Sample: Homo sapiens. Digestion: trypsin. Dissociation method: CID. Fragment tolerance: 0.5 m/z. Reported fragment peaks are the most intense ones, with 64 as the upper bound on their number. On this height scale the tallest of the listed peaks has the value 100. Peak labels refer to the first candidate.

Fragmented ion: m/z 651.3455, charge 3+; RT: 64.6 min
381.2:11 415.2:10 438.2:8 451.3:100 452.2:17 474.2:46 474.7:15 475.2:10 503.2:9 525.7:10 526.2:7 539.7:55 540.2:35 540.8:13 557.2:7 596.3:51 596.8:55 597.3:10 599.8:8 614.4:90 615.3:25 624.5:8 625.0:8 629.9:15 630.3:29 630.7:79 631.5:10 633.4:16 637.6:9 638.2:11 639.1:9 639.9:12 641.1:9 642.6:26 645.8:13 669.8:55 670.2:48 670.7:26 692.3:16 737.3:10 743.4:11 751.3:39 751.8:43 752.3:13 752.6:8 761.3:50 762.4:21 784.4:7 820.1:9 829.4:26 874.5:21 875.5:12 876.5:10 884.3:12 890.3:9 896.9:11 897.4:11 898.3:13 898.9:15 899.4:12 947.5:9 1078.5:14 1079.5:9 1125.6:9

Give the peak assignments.
451.3 = y1+ | 614.4 = y2+ | 539.7 = b7++ | 669.8 = b9++ | 596.8 = b8++ | 761.3 = y3+ | 474.2 = b6++ | 751.8 = b10++ | 615.3 = y2+ isotope | 874.5 = y4+ | 762.4 = y3+ isotope | 452.2 = y1+ isotope | 1078.5 = b7+ | 875.5 = y4+ isotope | 743.4 = y3-H2O+ | 947.5 = b6+ | 503.2 = y5++ | 1079.5 = b7+ isotope | 557.2 = b2+ | 784.4 = b5+

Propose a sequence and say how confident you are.
[TMTpro]-HDVGAYMLM[Oxidation]YK[TMTpro]
Certainty: very high

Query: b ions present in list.
b2, b5, b6, b7, b8, b9 and b10.

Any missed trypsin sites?
No site was missed.